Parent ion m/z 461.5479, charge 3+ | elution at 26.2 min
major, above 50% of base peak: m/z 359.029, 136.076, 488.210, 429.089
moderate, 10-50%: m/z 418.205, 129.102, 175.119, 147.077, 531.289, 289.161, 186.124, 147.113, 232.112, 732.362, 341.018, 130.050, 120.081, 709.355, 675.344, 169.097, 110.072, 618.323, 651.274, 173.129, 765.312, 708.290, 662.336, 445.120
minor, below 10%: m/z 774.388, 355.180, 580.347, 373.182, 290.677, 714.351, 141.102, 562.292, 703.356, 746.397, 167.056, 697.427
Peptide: RTDDYGGSLENR (99%)
PTMs: none | Mass error: -0.3 ppm | Explained intensity: 45% | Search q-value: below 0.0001 | Precursor neutral mass: 1381.622 Da
Fragment assignments:
175.119: y1 +R
289.161: y2 +N
418.205: y3 +E
531.289: y4 +L
618.323: y5 +S
675.344: y6 +G
732.362: y7 +G
373.182: b3 +RTD
488.210: b4 +D
651.274: b5 +Y
708.290: b6 +G
765.312: b7 +G
714.351: y7-H2O
136.076: imm(Y)

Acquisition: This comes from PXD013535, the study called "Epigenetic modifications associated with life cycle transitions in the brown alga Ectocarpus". The sample originates from Ectocarpus siliculosus. Sample conditions: strain: Ec32; material: histones from isolated nuclei; extract: acid-extracted histones, SDS-PAGE gel band, protease digest. Proteolytic enzyme: trypsin. The spectra come from Q Exactive HF-X, and fragmentation was by HCD.